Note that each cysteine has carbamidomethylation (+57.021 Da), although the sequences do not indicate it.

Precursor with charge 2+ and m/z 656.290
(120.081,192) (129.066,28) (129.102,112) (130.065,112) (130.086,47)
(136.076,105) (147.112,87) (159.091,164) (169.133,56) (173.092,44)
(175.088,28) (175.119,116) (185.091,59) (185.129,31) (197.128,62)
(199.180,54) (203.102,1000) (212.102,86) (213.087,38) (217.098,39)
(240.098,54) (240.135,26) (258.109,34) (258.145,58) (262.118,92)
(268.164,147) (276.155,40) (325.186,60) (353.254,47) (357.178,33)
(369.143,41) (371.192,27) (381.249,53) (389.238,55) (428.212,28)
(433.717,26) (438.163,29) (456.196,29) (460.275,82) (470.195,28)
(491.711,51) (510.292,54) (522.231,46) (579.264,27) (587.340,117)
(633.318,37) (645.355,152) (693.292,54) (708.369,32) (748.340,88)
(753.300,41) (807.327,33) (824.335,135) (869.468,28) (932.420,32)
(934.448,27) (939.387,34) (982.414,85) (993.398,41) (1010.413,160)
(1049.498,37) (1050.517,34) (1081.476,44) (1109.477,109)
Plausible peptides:
1) APDTHGNMWVPS | high
Molecular formula: C57H82N16O18S; Monoisotopic mass: 1310.5714 Da; Source protein: Tyrosyl-DNA phosphodiesterase 1 (Tdp1, Q8BJ37); Protein positions: 598-609; Organism: Mus musculus; Order not fixed by the main ion series: A1-H5, G6-N7, P11-S12
Ions assigned:
| m/z | ion |
|---|---|
| 159.091 | imm W |
| 185.091 | y2-H2O |
| 203.102 | y2 |
| 522.231 | b5 |
| 693.292 | b7 |
| 824.335 | b8 |
| 982.414 | a9 |
| 993.398 | b9-NH3 |
| 1010.413 | b9 |
| 1109.477 | b10 |

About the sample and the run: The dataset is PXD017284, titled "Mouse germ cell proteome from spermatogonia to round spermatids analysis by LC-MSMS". This one is from Mus musculus. Proteins were subjected to digestion with trypsin. For these measurements the instrument was Q Exactive HF and fragmentation was done by HCD.